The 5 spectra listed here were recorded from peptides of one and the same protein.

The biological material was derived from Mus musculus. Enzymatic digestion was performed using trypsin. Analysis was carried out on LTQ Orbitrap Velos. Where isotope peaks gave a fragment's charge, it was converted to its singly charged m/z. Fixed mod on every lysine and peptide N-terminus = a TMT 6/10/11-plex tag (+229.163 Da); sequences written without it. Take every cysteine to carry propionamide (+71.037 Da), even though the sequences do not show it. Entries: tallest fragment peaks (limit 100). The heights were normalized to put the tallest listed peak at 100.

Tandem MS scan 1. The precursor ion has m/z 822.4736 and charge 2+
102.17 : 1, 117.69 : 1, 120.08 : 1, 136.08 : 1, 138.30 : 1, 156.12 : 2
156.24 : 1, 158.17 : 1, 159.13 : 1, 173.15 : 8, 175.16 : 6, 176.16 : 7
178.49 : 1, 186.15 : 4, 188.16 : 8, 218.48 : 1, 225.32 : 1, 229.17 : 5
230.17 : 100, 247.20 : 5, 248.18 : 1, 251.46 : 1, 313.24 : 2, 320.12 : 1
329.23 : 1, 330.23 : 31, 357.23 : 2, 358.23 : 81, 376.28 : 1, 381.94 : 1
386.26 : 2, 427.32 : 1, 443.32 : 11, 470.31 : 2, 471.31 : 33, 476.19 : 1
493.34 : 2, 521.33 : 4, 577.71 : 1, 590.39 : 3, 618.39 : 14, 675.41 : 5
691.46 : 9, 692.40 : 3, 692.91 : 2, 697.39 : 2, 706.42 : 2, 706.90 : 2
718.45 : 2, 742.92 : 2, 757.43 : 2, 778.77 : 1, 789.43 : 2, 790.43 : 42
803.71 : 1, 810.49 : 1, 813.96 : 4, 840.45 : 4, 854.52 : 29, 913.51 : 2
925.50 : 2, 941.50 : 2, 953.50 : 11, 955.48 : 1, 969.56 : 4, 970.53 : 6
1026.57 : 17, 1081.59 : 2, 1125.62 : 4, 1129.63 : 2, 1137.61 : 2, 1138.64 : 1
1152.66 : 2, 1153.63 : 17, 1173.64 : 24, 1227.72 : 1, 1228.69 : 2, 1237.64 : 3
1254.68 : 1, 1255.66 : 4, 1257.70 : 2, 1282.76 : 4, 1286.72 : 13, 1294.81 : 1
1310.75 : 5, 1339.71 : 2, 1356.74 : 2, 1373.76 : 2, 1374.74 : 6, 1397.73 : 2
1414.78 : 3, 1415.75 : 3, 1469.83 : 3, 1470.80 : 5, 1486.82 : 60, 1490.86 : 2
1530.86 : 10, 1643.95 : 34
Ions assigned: 691.46: y4+ | 854.52: y5+ +Y | 1026.57: y7+ +GD | 1173.64: y8+ +F | 1286.72: y9+ +I | 358.23: b1+ +Q | 471.31: b2+ +I | 618.39: b3+ +F | 675.41: b4+ +G | 790.43: b5+ +D | 953.50: b6+ +Y | 1310.75: b7+ +K | 697.39: b8-H2O++ | 330.23: a1+ | 443.32: a2+ | 590.39: a3+ | 925.50: a6+ | 1282.76: a7+ | 813.96: prec-NH3++ | 1643.95: prec+ | 320.12: int FGD | 120.08: imm F | 136.08: imm Y | 230.17: cleaved tag
Likeliest peptide: QIFGDYKTTI
Confidence: confident

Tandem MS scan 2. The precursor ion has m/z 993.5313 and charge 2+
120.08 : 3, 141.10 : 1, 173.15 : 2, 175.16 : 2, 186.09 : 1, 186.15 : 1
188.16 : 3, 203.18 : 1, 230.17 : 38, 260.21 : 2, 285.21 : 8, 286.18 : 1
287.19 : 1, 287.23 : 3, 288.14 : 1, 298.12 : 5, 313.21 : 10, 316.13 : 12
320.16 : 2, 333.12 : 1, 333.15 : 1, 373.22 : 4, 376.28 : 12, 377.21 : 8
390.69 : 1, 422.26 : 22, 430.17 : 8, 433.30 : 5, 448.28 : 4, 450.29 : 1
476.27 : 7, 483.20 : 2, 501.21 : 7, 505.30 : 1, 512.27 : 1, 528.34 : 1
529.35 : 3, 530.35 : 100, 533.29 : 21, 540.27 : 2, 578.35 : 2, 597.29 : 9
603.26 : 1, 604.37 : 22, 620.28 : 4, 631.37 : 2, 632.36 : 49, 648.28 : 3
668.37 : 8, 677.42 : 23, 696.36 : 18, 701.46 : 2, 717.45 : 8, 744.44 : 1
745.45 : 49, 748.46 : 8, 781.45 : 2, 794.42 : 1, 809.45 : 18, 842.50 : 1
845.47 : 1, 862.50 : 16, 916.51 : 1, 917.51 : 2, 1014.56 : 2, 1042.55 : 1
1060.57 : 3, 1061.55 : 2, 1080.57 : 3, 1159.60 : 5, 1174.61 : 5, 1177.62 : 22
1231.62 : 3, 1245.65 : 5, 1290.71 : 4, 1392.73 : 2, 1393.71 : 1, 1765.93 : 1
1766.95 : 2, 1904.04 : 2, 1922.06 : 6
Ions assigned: 376.28: y1+ +K | 433.30: y2+ +G | 530.35: y3+ +P | 677.42: y4+ +F | 748.46: y5+ +A | 862.50: y6+ +N | 1080.57: y7+ +W(diox) | 1177.62: y8+ +P | 1290.71: y9+ +L | 377.21: b1+ +M(ox) | 540.27: b2+ +Y | 597.29: b3+ +G | 696.36: b4+ +V | 809.45: b5+ +L | 845.47: y6-NH3+ | 476.27: b2-CH4SO+ | 533.29: b3-CH4SO+ | 632.36: b4-CH4SO+ | 745.45: b5-CH4SO+ | 842.50: b6-CH4SO+ | 1060.57: b7-CH4SO+ | 1174.61: b8-CH4SO+ | 1245.65: b9-CH4SO+ | 512.27: a2+ | 668.37: a4+ | 781.45: a5+ | 186.09: int NA | 288.14: int PW(diox)-CO | 316.13: int PW(diox) | 320.16: int YGV | 333.12: int W(diox)N | 333.15: int NAF | 430.17: int PW(diox)N | 501.21: int PW(diox)NA | 648.28: int PW(diox)NAF | 120.08: imm F | 230.17: cleaved tag
Likeliest peptide: M(ox)YGVLPW(diox)NAFPGK
Confidence: probable

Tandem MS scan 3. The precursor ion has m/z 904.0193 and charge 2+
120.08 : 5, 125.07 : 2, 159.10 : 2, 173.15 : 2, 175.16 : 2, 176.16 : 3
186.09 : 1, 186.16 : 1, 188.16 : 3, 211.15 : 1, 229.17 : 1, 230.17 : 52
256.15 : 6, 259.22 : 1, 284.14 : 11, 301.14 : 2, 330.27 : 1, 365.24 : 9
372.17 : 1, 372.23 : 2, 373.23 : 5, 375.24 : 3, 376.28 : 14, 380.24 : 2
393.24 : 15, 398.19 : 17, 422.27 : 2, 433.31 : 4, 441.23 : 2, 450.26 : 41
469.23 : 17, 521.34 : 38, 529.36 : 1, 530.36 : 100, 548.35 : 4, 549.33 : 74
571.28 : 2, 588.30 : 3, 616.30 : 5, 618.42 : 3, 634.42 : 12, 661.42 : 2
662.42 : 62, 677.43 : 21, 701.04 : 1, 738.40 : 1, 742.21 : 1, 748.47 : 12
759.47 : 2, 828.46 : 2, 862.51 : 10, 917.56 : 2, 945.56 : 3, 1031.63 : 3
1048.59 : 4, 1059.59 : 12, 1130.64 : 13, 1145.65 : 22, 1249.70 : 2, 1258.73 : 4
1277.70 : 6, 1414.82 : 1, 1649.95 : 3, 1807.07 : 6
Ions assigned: 376.28: y1+ +K | 433.31: y2+ +G | 530.36: y3+ +P | 677.43: y4+ +F | 748.47: y5+ +A | 862.51: y6+ +N | 1048.59: y7+ +W | 1145.65: y8+ +P | 1258.73: y9+ +L | 1414.82: y11+ +GV | 393.24: b1+ +Y | 450.26: b2+ +G | 549.33: b3+ +V | 662.42: b4+ +L | 759.47: b5+ +P | 945.56: b6+ +W | 1059.59: b7+ +N | 1130.64: b8+ +A | 1277.70: b9+ +F | 365.24: a1+ | 422.27: a2+ | 521.34: a3+ | 634.42: a4+ | 917.56: a6+ | 1807.07: prec+ | 211.15: int LP | 256.15: int PW-CO | 284.14: int PW | 301.14: int WN | 398.19: int PWN | 469.23: int PWNA | 616.30: int PWNAF | 120.08: imm F | 159.10: imm W | 230.17: cleaved tag
Likeliest peptide: YGVLPWNAFPGK
Confidence: confident

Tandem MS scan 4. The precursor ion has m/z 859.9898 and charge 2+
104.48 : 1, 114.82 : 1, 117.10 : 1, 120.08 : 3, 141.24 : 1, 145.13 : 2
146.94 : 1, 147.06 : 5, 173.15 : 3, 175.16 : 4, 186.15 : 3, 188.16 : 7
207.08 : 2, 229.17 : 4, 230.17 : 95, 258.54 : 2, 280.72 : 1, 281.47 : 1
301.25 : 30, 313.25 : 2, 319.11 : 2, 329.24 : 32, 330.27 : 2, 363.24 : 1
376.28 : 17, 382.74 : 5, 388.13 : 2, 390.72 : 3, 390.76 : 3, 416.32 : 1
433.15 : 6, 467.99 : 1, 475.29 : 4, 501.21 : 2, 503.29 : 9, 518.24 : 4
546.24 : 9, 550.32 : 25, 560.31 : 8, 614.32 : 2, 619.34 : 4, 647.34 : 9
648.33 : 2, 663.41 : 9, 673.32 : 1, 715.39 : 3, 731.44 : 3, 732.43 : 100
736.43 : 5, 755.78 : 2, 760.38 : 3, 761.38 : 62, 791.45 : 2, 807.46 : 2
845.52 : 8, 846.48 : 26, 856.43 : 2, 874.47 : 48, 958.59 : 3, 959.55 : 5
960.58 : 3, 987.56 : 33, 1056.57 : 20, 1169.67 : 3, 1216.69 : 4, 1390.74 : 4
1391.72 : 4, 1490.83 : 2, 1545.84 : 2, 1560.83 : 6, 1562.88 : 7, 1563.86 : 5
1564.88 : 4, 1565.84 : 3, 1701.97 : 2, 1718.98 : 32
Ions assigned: 376.28: y1+ +K | 550.32: y2+ +C | 663.41: y3+ +I | 732.43: y4+ +S(-h2o) | 845.52: y5+ +L | 958.59: y6+ +L | 1216.69: y9+ +GSN | 1390.74: y10+ +C | 329.24: b1+ +V | 503.29: b2+ +C | 560.31: b3+ +G | 647.34: b4+ +S | 761.38: b5+ +N | 874.47: b6+ +L | 987.56: b7+ +L | 1056.57: b8+ +S(-h2o) | 1169.67: b9+ +I | 301.25: a1+ | 475.29: a2+ | 619.34: a4+ | 846.48: a6+ | 1718.98: prec+ | 319.11: int CGS | 433.15: int CGSN | 230.17: cleaved tag
Likeliest peptide: VCGSNLLS(-h2o)ICK
Confidence: probable

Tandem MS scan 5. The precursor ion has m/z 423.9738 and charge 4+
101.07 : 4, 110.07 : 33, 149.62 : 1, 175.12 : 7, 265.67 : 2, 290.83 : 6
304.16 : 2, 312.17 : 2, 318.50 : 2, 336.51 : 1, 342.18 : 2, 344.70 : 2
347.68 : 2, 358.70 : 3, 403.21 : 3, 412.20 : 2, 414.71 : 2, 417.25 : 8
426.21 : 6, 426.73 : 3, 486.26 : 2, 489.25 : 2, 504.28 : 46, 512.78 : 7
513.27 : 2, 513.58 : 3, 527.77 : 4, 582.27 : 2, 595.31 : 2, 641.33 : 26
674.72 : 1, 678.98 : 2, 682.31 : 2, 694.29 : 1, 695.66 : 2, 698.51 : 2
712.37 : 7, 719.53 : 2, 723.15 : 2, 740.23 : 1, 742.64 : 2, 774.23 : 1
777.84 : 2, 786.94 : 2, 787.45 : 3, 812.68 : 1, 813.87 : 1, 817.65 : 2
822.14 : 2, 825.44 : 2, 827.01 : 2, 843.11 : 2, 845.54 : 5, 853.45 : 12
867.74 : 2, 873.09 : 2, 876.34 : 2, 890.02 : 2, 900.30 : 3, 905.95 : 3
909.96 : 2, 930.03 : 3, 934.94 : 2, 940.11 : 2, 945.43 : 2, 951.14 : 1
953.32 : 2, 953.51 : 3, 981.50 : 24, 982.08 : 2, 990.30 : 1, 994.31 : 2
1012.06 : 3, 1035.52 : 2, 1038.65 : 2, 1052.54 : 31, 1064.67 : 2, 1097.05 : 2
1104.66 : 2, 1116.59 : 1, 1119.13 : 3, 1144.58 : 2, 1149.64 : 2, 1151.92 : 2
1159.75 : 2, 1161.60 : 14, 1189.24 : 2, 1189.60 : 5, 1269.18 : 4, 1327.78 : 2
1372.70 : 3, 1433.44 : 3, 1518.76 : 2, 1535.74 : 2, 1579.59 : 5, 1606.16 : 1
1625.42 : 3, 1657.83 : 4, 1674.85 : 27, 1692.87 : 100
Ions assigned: 175.12: y1+ +R | 304.16: y2+ +E | 417.25: y3+ +L | 504.28: y4+ +S | 641.33: y5+ +H | 712.37: y6+ +A | 489.25: y8++ +HQ | 582.27: y10++ +GQ(deam) | 265.67: b3++ +GSR | 358.70: b5++ +GQ(deam) | 853.45: b6+ +H | 981.50: b7+ +Q | 1052.54: b8+ +A | 1189.60: b9+ +H | 595.31: b9++ | 426.21: b10+++ +S | 1518.76: b12+ +LE | 486.26: y4-H2O+ | 312.17: y5-H2O++ | 347.68: y6-H2O++ | 412.20: y7-NH3++ | 1035.52: b8-NH3+ | 1372.70: b11-NH3+ | 825.44: a6+ | 953.51: a7+ | 1161.60: a9+ | 1692.87: prec+ | 101.07: imm Q | 110.07: imm H
Likeliest peptide: GSRGQ(deam)HQAHSLER
Confidence: probable

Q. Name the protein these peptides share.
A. Myelin proteolipid protein (Plp1, P60202).

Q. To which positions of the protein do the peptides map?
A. QIFGDYKTTI (99-108), GSRGQHQAHSLER (125-137), MYGVLPWNAFPGK (206-218), YGVLPWNAFPGK (207-218), VCGSNLLSICK (219-229).

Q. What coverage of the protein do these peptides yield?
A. Sequence coverage is 17% (47 of 277 residues).